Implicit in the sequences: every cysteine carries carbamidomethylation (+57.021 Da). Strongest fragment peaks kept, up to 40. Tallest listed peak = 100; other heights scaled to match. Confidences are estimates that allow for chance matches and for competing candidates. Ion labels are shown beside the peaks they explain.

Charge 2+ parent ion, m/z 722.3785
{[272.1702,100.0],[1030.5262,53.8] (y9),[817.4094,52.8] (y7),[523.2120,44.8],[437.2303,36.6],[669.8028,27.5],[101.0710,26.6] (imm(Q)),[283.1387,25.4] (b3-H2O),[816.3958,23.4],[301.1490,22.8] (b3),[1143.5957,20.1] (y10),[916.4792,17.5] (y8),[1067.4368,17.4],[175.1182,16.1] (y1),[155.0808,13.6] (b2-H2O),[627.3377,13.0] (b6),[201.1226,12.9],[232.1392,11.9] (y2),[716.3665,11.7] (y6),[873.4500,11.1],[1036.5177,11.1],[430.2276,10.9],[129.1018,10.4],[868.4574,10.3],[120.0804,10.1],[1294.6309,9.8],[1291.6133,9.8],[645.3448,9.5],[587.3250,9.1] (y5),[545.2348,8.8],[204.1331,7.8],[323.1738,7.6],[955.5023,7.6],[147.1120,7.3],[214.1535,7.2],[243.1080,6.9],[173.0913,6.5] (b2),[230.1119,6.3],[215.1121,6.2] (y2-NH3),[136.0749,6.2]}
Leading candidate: ATQINVTENQIGR (0.99)
Modifications: none | Elemental formula: C59H102N20O22 | Matched intensity: 42% | Cleavages seen: 9 of 12 | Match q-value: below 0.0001 | Precursor neutral mass: 1442.742 Da | Order taken from the database: A1-T2, N9-I11

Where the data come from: Sample details: organism: Synechococcus; treatment: cyanophage infection. Proteins were proteolysed with trypsin. The peptide ions were fragmented by HCD; the mass spectrometer was Q Exactive.